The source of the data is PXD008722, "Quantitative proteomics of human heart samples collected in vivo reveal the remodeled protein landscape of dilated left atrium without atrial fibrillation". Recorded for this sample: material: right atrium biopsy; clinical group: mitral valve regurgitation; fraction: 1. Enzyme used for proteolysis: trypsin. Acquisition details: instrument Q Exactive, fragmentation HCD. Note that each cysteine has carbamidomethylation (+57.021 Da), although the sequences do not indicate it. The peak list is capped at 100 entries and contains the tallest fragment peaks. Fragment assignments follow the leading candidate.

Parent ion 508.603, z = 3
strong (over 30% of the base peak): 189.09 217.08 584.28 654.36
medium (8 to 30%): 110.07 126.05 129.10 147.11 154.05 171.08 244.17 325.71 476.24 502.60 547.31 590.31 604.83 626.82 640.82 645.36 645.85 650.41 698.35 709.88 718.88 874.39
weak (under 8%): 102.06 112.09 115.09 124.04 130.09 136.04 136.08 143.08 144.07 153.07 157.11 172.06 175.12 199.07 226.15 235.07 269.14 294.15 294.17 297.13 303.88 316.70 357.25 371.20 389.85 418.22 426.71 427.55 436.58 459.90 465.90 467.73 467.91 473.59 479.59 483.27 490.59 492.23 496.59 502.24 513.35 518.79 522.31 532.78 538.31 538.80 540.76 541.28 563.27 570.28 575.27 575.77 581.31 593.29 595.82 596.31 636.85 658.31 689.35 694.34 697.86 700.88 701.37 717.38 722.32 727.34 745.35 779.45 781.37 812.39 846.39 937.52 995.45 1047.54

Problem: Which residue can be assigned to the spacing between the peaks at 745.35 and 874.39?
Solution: A residue mass of 129.04, that of glutamate (E), matches the observed gap of 129.04.

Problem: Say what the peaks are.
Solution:
m/z 147.11: y1
m/z 244.17: y2
m/z 357.25: y3
m/z 513.35: y4
m/z 650.41: y5
m/z 325.71: y5(2+)
m/z 779.45: y6
m/z 937.52: y8
m/z 547.31: y9(2+)
m/z 604.83: y10(2+)
m/z 654.36: y11(2+)
m/z 436.58: y11(3+)
m/z 718.88: y12(2+)
m/z 479.59: y12(3+)
m/z 217.08: b2
m/z 745.35: b7
m/z 874.39: b8
m/z 584.28: b10(2+)
m/z 640.82: b11(2+)
m/z 689.35: b12(2+)
m/z 129.10: y1-H2O
m/z 130.09: y1-NH3
m/z 226.15: y2-H2O
m/z 538.31: y9-H2O(2+)
m/z 538.80: y9-NH3(2+)
m/z 595.82: y10-H2O(2+)
m/z 596.31: y10-NH3(2+)
m/z 645.36: y11-H2O(2+)
m/z 645.85: y11-NH3(2+)
m/z 709.88: y12-H2O(2+)
m/z 199.07: b2-H2O
m/z 727.34: b7-H2O
m/z 575.27: b10-H2O(2+)
m/z 575.77: b10-NH3(2+)
m/z 189.09: a2
m/z 846.39: a8
m/z 502.60: prec-H2O(3+)
m/z 294.17: int. HR
m/z 371.20: int. VDR
m/z 102.06: imm. E
m/z 110.07: imm. H
m/z 112.09: imm. R-NH3

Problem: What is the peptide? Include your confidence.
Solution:
1. SEVDRGTEHRIPK [near certain]